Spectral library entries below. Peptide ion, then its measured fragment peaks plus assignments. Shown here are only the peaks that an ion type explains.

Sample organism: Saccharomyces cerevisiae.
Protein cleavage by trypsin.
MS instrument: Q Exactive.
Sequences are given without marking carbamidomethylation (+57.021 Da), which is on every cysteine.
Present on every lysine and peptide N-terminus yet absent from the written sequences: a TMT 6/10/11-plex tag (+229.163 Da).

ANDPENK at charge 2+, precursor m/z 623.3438
227.1034 | 2 int. PE
230.1709 | 73 intact tag
273.2132 | 11 a1+
301.2083 | 13 b1+
376.2768 | 13 y1+
387.2566 | 7 a2+
415.2515 | 19 b2+
473.2937 | 3 y2-NH3+
490.3199 | 17 y2+
513.2499 | 3 b3-NH3+
530.2787 | 100 b3+
601.3533 | 2 y3-H2O+
614.8358 | 4 parent-NH3++
619.3627 | 5 y3+
698.4048 | 3 y4-H2O+
699.3884 | 3 y4-NH3+
716.4158 | 92 y4+
728.3802 | 3 a5+
756.3746 | 6 b5+
831.4511 | 3 y5+
870.4201 | 4 b6+
928.4633 | 2 y6-NH3+
945.4861 | 4 y6+
Confidence: 0.99

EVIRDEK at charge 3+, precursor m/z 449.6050
112.0871 | 13 imm. R-NH3
230.1707 | 100 intact tag
331.2188 | 10 a1+
359.2136 | 46 b1+
364.2375 | 9 b4++
376.2763 | 47 y1+
380.2141 | 6 y4-NH3++
421.7510 | 20 b5++
430.2870 | 15 a2+
458.2821 | 70 b2+
486.2715 | 6 b6++
487.3082 | 12 y2-H2O+
494.8050 | 19 y6++
505.3192 | 31 y2+
571.3660 | 20 b3+
602.3358 | 6 y3-H2O+
620.3463 | 37 y3+
710.4425 | 7 b4-NH3+
759.4213 | 18 y4-NH3+
825.4678 | 12 b5-NH3+
872.5057 | 7 y5-NH3+
Confidence: 0.99

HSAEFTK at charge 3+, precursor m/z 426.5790
110.0715 | 13 imm. H
120.0811 | 100 imm. F
184.1186 | 25 b1++
218.6295 | 35 b2-H2O++
227.6348 | 35 b2++
230.1708 | 77 intact tag
231.1133 | 6 int. FT-H2O
249.1241 | 12 int. FT
254.1482 | 14 b3-H2O++
263.1534 | 12 b3++
327.6748 | 8 b4++
339.2349 | 9 a1+
367.2300 | 45 b1+
376.2766 | 67 y1+
436.2515 | 15 b2-H2O+
454.2622 | 33 b2+
459.3141 | 4 y2-H2O+
477.3245 | 67 y2+
497.3045 | 9 a3+
507.2889 | 8 b3-H2O+
525.2994 | 24 b3+
606.3824 | 4 y3-H2O+
624.3931 | 22 y3+
626.3456 | 10 a4+
654.3420 | 30 b4+
735.4247 | 6 y4-H2O+
753.4382 | 5 y4+
Confidence: 0.99

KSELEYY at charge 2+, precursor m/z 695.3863
136.0762 | 83 imm. Y
182.0818 | 14 y1+
230.1710 | 63 intact tag
345.1456 | 8 y2+
458.7984 | 35 b4++
523.3198 | 100 b5++
587.4303 | 10 b1+
604.8520 | 12 b6++
674.4606 | 5 b2+
775.5103 | 8 a3+
803.5045 | 22 b3+
888.5946 | 8 a4+
916.5890 | 10 b4+
1017.6383 | 11 a5+
1045.6323 | 16 b5+
Confidence: 0.99

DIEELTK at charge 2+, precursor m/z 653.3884
230.1709 | 100 intact tag
345.1981 | 69 b1+
376.2767 | 30 y1+
430.2872 | 20 a2+
458.2820 | 18 b2+
477.3250 | 31 y2+
559.3306 | 8 a3+
587.3251 | 36 b3+
590.4089 | 22 y3+
644.3823 | 8 parent-H2O++
688.3734 | 13 a4+
716.3682 | 68 b4+
719.4513 | 21 y4+
801.4578 | 13 a5+
829.4522 | 31 b5+
830.4858 | 5 y5-H2O+
848.4941 | 20 y5+
912.4899 | 6 b6-H2O+
930.5001 | 13 b6+
961.5786 | 19 y6+
Confidence: 0.99